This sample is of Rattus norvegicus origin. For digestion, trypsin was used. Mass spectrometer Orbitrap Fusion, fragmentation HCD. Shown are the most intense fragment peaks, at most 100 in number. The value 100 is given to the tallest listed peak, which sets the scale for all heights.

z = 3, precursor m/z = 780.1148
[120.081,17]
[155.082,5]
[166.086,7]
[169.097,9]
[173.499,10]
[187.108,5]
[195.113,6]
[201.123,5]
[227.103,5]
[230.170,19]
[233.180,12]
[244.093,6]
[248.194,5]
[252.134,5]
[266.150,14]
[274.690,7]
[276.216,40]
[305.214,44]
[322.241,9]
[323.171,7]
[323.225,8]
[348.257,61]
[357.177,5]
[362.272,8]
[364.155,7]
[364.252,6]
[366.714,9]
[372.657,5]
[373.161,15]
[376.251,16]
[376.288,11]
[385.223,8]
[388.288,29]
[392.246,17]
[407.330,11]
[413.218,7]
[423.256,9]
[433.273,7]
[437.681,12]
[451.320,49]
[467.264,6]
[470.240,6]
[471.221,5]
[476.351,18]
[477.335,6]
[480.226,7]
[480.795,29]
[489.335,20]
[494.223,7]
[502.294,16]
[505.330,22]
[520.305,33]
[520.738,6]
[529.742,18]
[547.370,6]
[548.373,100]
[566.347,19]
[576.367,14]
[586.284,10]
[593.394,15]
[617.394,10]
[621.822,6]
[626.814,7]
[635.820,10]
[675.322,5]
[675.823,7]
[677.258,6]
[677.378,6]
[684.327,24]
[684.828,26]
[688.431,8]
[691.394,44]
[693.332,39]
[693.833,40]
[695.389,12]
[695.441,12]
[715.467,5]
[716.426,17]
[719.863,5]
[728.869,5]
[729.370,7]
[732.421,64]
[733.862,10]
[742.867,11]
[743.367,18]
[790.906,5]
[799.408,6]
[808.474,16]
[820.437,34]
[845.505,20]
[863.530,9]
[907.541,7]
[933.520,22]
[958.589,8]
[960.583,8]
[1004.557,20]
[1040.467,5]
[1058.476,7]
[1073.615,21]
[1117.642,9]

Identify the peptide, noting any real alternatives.
(+304.21)-ALQDILDFTGPPAFPK(+304.21) (near certain, 99%)

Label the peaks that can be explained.
y2+ = 548.373, b4+ = 732.421, a1+ = 348.257, y1+ = 451.320, intact tag = 305.214, y6++ = 480.795, b7+ = 1073.615, b2+ = 489.335, b5+ = 845.505, imm. F = 120.081, b1+ = 376.251, int PPA = 266.150, y3+ = 695.441, b3+ = 617.394, y5+ = 863.530, y6+ = 960.583, b6+ = 958.589, int PPAF = 413.218, int GPPA = 323.171, y2++ = 274.690, int GPP = 252.134, int LQD = 357.177

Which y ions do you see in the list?
y1, y2, y3, y5 and y6.